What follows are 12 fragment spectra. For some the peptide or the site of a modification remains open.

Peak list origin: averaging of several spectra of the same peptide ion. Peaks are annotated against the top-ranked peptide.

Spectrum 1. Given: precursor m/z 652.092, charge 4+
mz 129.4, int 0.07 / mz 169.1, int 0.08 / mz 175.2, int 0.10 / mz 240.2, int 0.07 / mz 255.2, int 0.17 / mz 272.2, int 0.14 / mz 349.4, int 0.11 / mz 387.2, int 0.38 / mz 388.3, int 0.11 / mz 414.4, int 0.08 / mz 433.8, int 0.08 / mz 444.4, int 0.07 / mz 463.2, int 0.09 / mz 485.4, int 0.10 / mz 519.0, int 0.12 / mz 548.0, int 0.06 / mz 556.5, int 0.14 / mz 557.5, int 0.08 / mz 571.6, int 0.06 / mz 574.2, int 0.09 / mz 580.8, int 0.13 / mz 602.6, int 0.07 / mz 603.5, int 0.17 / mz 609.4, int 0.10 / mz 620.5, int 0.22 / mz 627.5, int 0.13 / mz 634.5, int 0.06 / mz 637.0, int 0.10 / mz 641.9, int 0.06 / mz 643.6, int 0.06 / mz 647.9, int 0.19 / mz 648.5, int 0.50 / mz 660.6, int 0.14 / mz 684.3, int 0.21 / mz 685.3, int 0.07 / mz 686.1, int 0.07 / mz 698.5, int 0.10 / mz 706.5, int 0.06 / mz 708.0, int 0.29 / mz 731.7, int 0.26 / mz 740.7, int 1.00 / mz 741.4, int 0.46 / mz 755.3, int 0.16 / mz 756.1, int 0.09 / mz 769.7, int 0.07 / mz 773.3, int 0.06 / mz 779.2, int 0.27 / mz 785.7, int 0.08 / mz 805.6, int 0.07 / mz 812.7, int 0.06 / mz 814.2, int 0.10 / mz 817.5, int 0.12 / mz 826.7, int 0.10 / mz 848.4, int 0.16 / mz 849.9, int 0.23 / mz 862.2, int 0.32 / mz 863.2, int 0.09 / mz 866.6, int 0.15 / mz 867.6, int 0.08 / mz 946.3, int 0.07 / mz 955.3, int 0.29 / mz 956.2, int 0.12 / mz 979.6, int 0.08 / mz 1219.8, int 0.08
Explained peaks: 175.2 y1, 255.2 b2-NH3 or y2-NH3, 272.2 y2 or b2, 349.4 b6^2, 387.2 b3, 388.3 b3 13C, 414.4 y4, 433.8 y10^2, 444.4 b4, 485.4 y5, 519.0 b10^2, 556.5 y6, 580.8 b18^3, 609.4 y7-H2O, 627.5 y7, 637.0 b20^3 or y22^3, 647.9 precursor-H2O^4, 660.6 b21^3, 684.3 b22^3, 698.5 y8, 708.0 b23^3, 731.7 b24^3, 740.7 y25^3, 755.3 b25^3, 769.7 y9, 785.7 y18^2, 814.2 y19^2, 817.5 y27^3, 866.6 y10, 867.6 y10 13C, 955.3 y22^2, 979.6 b9, 1219.8 y15
Likeliest peptide: RDDGPRPGQGPPRPGGAAPAAAAAAAPR - almost certain, 99%
PTMs: none

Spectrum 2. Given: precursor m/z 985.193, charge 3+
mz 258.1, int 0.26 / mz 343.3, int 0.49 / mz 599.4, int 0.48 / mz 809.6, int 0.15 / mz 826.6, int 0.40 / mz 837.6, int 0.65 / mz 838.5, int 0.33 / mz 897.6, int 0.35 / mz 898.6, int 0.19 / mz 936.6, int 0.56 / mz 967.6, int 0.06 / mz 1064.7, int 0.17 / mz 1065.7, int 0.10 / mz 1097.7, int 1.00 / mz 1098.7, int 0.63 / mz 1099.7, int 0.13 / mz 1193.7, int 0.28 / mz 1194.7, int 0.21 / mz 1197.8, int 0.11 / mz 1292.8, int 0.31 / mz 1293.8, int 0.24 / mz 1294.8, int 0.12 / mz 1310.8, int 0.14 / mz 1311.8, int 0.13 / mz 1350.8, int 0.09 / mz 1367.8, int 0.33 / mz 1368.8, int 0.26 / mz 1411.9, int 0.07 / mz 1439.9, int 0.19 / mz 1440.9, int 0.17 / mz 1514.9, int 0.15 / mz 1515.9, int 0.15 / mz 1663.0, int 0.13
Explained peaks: 343.3 y3, 599.4 y6, 809.6 a8 or y8-NH3, 826.6 y8, 837.6 b8, 838.5 b8 13C, 897.6 y9, 898.6 y9 13C, 936.6 b9, 967.6 y10-NH3, 1064.7 b10 or b20^2, 1097.7 y11, 1098.7 y11 13C, 1193.7 b11, 1194.7 b11 13C, 1197.8 b23-H2O^2, 1292.8 b12, 1310.8 y13, 1311.8 y13 13C, 1350.8 y14-NH3, 1367.8 y14, 1368.8 y14 13C, 1411.9 a13, 1439.9 b13, 1440.9 b13 13C, 1514.9 y15, 1515.9 y15 13C
Likeliest peptide: RANVDPALVQEVFFGNVLSANLGQAPAR - highly likely, 90%
PTMs: none

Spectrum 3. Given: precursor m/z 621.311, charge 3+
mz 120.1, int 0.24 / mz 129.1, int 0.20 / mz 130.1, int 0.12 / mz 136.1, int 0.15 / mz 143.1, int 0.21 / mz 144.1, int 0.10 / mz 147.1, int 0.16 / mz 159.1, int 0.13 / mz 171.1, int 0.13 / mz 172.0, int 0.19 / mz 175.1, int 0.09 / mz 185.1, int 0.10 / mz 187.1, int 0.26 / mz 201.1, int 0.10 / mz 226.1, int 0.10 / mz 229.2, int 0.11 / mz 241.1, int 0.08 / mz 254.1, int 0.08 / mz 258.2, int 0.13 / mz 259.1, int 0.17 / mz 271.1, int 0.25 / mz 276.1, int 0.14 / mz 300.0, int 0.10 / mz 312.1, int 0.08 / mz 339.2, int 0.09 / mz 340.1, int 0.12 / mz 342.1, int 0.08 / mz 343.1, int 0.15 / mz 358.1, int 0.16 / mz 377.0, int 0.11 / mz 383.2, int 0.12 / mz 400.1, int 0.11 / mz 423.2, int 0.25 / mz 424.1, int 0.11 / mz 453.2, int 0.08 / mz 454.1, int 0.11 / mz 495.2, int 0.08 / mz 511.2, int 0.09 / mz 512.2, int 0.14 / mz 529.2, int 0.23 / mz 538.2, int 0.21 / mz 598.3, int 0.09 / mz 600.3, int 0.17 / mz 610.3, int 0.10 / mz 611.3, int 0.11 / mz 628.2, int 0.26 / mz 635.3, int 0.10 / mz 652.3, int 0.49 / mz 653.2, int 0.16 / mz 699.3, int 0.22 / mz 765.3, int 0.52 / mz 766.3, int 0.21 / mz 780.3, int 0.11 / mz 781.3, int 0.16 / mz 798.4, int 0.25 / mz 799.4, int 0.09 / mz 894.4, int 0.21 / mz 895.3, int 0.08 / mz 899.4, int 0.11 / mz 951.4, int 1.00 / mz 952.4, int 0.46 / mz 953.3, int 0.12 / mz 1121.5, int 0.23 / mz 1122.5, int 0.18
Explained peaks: 120.1 imm(F), 129.1 y1-H2O, 147.1 y1, 172.0 b2, 254.1 b3-NH3, 258.2 y2-H2O, 259.1 y2-NH3, 271.1 b3, 276.1 y2, 383.2 y6^2 or b4-NH3, 423.2 y3, 511.2 b5-H2O, 529.2 b5, 538.2 y4, 600.3 a6, 611.3 b6-NH3, 628.2 b6, 652.3 y5, 653.2 y5 13C, 765.3 y6, 766.3 y6 13C, 798.4 b8, 799.4 b8 13C, 894.4 y7, 895.3 y7 13C, 951.4 y8, 952.4 y8 13C, 1121.5 y10, 1122.5 y10 13C
Likeliest peptide: NGVEEVLGLGELNDFEK - almost certain, 99%
PTMs: none

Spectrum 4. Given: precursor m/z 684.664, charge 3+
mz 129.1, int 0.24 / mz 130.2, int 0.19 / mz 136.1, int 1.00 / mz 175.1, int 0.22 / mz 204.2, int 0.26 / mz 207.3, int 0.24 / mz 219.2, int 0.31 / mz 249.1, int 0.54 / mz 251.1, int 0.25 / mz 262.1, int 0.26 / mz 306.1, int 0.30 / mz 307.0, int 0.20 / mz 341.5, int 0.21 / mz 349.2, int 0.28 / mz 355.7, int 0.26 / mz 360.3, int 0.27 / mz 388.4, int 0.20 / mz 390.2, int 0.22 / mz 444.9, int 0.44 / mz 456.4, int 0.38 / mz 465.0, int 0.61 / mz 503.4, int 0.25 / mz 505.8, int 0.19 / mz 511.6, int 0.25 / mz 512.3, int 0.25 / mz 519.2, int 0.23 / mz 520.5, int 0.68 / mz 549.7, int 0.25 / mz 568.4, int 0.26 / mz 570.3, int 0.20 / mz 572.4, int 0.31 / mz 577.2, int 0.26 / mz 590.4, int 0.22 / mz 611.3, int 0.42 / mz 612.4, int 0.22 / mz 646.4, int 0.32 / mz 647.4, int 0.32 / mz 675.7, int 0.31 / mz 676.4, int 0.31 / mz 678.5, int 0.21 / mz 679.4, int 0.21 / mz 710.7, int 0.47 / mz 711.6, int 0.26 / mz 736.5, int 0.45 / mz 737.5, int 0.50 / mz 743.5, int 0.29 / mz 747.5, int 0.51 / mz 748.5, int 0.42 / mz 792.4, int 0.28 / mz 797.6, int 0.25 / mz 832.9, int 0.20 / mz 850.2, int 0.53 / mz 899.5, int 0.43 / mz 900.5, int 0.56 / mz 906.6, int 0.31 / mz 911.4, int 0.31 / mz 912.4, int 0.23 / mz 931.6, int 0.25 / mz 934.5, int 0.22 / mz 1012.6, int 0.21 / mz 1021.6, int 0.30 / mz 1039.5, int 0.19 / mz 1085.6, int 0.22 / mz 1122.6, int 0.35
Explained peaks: 129.1 a1 or y1-H2O, 136.1 imm(Y), 204.2 y2, 306.1 b5^2, 355.7 b6^2, 388.4 y4, 568.4 b10-H2O^2, 577.2 b10^2, 611.3 b5, 612.4 b5 13C, 647.4 y6-H2O, 736.5 y7, 797.6 b7, 832.9 b14^2, 899.5 y8, 1012.6 y9
Likeliest peptide: RDHSDVSN(deam)QLYANYAIGK - more likely than not, 65%; RDHSDVSNQ(deam)LYANYAIGK - less likely, 25%; RDHSDVSNQLYAN(deam)YAIGK - less likely, 5%

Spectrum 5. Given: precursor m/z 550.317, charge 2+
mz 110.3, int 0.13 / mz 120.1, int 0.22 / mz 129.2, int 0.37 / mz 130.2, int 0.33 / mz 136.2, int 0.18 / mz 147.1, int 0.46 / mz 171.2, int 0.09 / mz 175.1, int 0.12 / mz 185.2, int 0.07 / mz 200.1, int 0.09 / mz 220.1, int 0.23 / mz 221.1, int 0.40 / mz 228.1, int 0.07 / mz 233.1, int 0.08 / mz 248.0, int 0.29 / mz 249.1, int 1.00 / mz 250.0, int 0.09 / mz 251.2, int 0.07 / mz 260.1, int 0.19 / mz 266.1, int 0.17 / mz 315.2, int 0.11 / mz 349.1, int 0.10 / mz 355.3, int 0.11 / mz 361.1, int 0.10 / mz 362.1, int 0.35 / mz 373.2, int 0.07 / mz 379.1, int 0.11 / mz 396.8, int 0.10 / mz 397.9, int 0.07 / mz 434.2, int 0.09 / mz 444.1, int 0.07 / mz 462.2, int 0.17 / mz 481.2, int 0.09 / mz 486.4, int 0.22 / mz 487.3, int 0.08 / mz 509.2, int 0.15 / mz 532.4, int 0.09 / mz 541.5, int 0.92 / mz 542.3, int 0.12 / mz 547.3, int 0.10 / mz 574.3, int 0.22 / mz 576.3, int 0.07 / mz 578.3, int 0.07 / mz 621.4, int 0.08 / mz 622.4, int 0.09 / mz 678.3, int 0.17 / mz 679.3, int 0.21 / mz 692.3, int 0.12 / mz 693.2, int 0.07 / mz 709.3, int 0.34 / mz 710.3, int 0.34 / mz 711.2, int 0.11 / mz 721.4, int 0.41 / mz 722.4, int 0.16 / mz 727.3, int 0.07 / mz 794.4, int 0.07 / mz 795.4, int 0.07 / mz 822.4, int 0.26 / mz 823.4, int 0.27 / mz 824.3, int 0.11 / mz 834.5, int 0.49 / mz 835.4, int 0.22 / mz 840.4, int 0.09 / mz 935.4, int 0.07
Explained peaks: 120.1 imm(F), 147.1 y1, 248.0 b2-H2O, 249.1 b2-NH3, 260.1 y2, 266.1 b2, 355.3 y3-H2O or b6-H2O^2, 361.1 b3-H2O, 362.1 b3-NH3, 373.2 y3, 379.1 b3, 486.4 y8^2, 509.2 b4-NH3, 541.5 precursor-H2O^2, 574.3 y5, 709.3 b6-H2O, 721.4 y6, 722.4 y6 13C, 727.3 b6, 822.4 b7-H2O, 823.4 b7-NH3, 824.3 b7-NH3 13C, 834.5 y7, 835.4 y7 13C, 840.4 b7, 935.4 b8-H2O
Likeliest peptide: QHLFSNLIK - almost certain, 99%
PTMs: none

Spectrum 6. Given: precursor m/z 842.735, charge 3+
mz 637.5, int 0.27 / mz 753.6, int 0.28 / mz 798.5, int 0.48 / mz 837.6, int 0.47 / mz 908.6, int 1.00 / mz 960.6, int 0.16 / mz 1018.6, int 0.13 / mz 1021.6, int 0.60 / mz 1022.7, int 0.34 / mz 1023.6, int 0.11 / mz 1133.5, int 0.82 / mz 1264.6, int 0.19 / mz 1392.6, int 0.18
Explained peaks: 637.5 y5, 753.6 b13^2, 798.5 b7, 837.6 y7, 908.6 y8, 1018.6 b9, 1021.6 y9, 1022.7 y9 13C, 1133.5 b10, 1264.6 b11, 1392.6 b12
Likeliest peptide: M(ox)VHN(deam)GIEYGDMQLIAEAYDVLK - more likely than not, 75%; MVHN(deam)GIEYGDM(ox)QLIAEAYDVLK - less likely, 10%

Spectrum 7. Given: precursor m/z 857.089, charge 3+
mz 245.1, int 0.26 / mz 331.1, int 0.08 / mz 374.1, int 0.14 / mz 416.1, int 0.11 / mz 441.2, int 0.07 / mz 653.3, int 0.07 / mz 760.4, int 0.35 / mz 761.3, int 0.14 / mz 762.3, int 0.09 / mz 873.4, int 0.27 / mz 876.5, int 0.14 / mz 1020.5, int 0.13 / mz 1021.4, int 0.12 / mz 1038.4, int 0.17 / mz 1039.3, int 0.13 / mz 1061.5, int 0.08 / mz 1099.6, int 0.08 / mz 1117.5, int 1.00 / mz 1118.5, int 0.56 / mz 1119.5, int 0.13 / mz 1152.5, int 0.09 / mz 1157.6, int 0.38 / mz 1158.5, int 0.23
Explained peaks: 331.1 b6^2, 374.1 b3, 416.1 y4, 760.4 y8, 761.3 y8 13C, 873.4 y9, 1020.5 y10, 1099.6 y11-H2O, 1117.5 y11, 1118.5 y11 13C
Likeliest peptide: MELSSLTQTNM(ox)SLPFITATADGPK - more likely than not, 65%; M(ox)ELSSLTQTNMSLPFITATADGPK - less likely, 20%

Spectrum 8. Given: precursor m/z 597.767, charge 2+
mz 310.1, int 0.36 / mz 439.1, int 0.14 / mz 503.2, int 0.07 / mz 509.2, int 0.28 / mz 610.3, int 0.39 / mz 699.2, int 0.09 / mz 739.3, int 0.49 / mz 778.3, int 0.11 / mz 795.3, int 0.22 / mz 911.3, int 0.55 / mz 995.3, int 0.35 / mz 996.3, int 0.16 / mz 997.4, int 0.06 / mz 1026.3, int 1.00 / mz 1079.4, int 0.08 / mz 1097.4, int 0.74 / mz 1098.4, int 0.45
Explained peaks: 310.1 y2, 439.1 b5-NH3, 509.2 y5, 610.3 y6, 739.3 y7, 911.3 y9, 1026.3 y10, 1079.4 y11-H2O, 1097.4 y11, 1098.4 y11 13C
Likeliest peptide: PADGN(deam)ETAGAYK - almost certain, 99%
PTMs: deamidation on N5
Source protein: Transketolase, chloroplastic (Q7SIC9)
Protein positions: 506-517

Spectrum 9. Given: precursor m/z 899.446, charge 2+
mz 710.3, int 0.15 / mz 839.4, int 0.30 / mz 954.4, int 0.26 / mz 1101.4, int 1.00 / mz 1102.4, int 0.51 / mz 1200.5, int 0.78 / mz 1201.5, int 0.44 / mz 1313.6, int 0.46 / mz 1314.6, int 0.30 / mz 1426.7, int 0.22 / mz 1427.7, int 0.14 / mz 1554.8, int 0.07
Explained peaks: 710.3 y6, 839.4 y7, 954.4 y8, 1101.4 y9, 1102.4 y9 13C, 1200.5 y10, 1201.5 y10 13C, 1313.6 y11, 1314.6 y11 13C, 1426.7 y12, 1427.7 y12 13C, 1554.8 y14
Likeliest peptide: QDGALLVFDEVMTGFR - almost certain, 99%
PTMs: none

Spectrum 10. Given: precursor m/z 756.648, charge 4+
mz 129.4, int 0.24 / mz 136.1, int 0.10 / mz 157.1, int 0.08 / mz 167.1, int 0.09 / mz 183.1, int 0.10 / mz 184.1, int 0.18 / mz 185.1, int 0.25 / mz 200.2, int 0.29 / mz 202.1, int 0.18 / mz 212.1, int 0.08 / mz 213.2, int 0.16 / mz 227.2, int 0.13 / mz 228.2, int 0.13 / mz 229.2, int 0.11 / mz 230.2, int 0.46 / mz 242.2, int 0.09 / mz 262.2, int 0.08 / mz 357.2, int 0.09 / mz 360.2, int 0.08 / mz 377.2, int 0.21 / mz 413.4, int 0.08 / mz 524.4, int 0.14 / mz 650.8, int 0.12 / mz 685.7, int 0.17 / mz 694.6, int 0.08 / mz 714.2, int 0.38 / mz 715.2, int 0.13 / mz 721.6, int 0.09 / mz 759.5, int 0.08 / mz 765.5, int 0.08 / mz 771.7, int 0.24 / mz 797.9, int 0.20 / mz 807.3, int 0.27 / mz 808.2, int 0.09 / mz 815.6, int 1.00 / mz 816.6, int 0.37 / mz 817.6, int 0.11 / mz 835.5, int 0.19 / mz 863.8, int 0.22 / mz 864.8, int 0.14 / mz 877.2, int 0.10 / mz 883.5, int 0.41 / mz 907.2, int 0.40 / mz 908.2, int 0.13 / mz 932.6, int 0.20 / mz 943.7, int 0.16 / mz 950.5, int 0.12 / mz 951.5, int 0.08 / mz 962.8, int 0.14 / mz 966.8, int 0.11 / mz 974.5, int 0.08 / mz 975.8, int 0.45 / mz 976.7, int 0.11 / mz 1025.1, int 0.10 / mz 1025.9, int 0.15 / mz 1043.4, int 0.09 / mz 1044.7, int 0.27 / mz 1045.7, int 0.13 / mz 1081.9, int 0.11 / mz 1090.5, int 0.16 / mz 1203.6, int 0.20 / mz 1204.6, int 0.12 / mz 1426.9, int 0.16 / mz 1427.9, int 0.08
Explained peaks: 157.1 y1-H2O, 202.1 a2, 212.1 b2-H2O, 213.2 b2-NH3, 230.2 b2, 262.2 y2, 360.2 b3-NH3, 377.2 b3, 650.8 y18^3, 685.7 y12^2, 714.2 y13^2, 759.5 y21^3, 771.7 y14^2, 807.3 y15^2 or b23^3, 815.6 y7, 816.6 y7 13C, 835.5 y23^3, 863.8 y16^2, 883.5 y25^3, 907.2 y17^2, 943.7 y8, 975.8 y18^2, 1025.1 y19^2, 1044.7 y9, 1045.7 y9 13C, 1081.9 y20^2, 1426.9 y13, 1427.9 y13 13C
Likeliest peptide: NDFGSIDILVHSLAN(deam)GPEVTKPLLETSR - almost certain, 99%
PTMs: deamidation on N15

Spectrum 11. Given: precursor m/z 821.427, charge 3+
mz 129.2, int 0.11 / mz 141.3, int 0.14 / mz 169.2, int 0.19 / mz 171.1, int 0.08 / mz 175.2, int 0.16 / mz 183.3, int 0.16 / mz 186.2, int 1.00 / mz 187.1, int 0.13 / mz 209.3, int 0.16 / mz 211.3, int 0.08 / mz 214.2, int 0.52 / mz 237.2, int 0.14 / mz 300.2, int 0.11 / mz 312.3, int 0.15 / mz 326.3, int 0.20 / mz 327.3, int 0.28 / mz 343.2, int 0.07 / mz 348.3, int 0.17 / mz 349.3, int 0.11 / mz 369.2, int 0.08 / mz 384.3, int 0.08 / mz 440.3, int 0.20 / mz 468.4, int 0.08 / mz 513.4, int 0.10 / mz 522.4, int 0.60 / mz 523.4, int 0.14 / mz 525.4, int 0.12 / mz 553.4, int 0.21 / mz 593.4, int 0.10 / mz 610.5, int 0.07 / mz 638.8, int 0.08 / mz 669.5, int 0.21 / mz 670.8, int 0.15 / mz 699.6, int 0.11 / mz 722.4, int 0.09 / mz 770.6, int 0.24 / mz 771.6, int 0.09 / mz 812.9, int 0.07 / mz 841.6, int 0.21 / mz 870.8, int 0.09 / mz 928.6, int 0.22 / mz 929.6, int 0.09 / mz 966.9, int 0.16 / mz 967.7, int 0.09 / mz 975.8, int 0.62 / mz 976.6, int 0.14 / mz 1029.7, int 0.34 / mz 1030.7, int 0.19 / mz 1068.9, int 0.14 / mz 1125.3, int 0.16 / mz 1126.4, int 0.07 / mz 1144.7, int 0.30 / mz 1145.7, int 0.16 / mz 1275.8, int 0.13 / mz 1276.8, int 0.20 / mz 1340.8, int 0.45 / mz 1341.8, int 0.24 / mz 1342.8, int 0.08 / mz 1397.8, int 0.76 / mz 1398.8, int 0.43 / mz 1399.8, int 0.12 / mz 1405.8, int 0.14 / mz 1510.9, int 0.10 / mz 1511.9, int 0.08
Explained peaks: 175.2 y1, 186.2 a2, 214.2 b2, 312.3 y2, 327.3 b3, 384.3 b4, 513.4 b5, 522.4 y4, 523.4 y4 13C, 593.4 b6-NH3, 610.5 b6, 669.5 y5, 699.6 y13^2, 770.6 y6, 771.6 y6 13C, 812.9 y15^2, 841.6 y7, 870.8 y16^2, 928.6 y8, 929.6 y8 13C, 975.8 y18^2, 1029.7 y9, 1030.7 y9 13C, 1068.9 y20^2, 1125.3 y21^2, 1144.7 y10, 1145.7 y10 13C, 1340.8 y12, 1341.8 y12 13C, 1397.8 y13, 1398.8 y13 13C, 1510.9 y14, 1511.9 y14 13C
Likeliest peptide: NVLGEPIDNLGPVDTSATFPIHR - almost certain, 99%
PTMs: none
Source protein: ATP synthase subunit beta, chloroplastic (atpB, P00827)
Protein positions: 112-134

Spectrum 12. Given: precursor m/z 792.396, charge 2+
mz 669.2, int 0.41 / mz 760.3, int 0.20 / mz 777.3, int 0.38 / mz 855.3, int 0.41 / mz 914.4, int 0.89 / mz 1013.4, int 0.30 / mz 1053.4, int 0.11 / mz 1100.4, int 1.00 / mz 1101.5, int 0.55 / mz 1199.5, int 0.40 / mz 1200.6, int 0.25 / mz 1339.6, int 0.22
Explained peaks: 760.3 y6-NH3, 777.3 y6, 914.4 y7, 1013.4 y8, 1100.4 y9, 1101.5 y9 13C, 1199.5 y10, 1200.6 y10 13C
Likeliest peptide: LGDVVSVHQC(cam)QDVK - highly likely, 90%
PTMs: carbamidomethylation on C10

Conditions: The sample material stems from Zea mays. MS2 fragmentation method: HCD. Fragment tolerance: 0.5 m/z.